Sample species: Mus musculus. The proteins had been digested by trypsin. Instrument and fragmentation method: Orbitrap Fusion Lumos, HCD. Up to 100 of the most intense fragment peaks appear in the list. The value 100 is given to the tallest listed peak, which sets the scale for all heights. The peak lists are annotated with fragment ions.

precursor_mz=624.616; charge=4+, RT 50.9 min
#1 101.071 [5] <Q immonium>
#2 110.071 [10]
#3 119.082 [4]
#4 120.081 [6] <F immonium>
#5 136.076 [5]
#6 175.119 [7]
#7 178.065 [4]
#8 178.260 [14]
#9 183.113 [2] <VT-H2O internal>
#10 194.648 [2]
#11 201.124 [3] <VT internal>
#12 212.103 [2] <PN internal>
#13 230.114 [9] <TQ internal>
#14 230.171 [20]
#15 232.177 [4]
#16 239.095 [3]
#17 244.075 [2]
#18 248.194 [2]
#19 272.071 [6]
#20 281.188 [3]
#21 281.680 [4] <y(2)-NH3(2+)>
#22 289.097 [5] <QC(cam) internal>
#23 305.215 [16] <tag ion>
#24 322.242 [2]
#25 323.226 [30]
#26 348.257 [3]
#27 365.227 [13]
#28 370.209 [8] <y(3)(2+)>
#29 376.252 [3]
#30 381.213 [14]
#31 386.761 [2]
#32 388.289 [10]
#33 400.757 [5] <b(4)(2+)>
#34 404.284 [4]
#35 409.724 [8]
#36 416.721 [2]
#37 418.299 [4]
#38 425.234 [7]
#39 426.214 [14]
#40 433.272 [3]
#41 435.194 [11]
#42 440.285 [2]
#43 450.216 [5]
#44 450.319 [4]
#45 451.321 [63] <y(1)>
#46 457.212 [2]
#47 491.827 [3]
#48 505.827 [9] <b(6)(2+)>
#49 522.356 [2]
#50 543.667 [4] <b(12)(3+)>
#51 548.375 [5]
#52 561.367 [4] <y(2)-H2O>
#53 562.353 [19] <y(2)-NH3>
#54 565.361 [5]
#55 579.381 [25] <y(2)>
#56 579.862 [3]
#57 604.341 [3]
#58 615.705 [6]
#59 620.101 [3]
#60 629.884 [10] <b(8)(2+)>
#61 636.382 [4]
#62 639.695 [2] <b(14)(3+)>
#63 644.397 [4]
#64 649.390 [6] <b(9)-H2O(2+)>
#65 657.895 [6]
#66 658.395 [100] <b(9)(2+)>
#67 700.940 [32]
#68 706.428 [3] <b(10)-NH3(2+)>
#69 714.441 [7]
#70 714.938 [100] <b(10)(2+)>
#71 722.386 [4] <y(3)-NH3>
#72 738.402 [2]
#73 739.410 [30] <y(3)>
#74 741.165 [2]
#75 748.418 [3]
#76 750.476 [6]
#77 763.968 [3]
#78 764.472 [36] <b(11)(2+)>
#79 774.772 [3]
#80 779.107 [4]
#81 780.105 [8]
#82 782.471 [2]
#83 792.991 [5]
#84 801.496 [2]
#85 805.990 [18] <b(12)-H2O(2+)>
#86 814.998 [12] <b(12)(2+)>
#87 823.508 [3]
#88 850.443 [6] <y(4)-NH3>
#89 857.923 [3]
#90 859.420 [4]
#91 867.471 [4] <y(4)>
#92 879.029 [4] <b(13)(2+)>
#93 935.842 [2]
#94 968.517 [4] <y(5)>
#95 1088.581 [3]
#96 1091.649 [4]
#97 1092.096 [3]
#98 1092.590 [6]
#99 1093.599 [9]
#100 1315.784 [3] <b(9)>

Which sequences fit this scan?
RPNK(tmtpro)PLFTGLVTQC(cam)QK(tmtpro)
Match probability: 0.99